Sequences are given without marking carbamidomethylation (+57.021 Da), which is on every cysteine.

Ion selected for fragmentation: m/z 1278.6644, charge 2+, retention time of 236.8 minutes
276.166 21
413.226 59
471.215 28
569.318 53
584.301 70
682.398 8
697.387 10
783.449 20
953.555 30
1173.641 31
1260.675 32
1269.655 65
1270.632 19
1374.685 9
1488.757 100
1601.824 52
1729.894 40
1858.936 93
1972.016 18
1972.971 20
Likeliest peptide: NLDQLIEQINNSGYGLTLGVHTR via the M+1 peak (prob. 90%)
Mods: none
Elemental formula: C110H179N33O37
Calculated mass: 2554.3140 Da
Intensity explained: 94%
Bond coverage: 14 of 22
Observed mass: 2555.314 Da (M+1 peak)
Stretches of unproven order: N1-Q4, G13-Y14, G15-L16, G19-V20, T22-R23
Assigned peaks:
276.166 21 y2
413.226 59 y3
471.215 28 b4
569.318 53 y5
584.301 70 b5
682.398 8 y6
697.387 10 b6
783.449 20 y7
953.555 30 y9
1173.641 31 y11
1260.675 32 y12
1269.655 65 parent-17(2+)
1270.632 19 none
1374.685 9 none
1488.757 100 y14
1601.824 52 y15
1729.894 40 y16
1858.936 93 y17
1972.016 18 y18
1972.971 20 none

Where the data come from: Sample from Pseudomonas putida KT2440. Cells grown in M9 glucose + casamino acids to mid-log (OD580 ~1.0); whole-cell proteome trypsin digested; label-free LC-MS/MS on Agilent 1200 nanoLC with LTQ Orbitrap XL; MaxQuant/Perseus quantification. Sample details: strain: PaW85 (KT2440 isogenic); material: whole cells; genotype: truA deletion; medium: M9 glucose + casamino acids; time: mid-log phase. Digestion of the proteins employed trypsin. Data were collected on LTQ Orbitrap XL.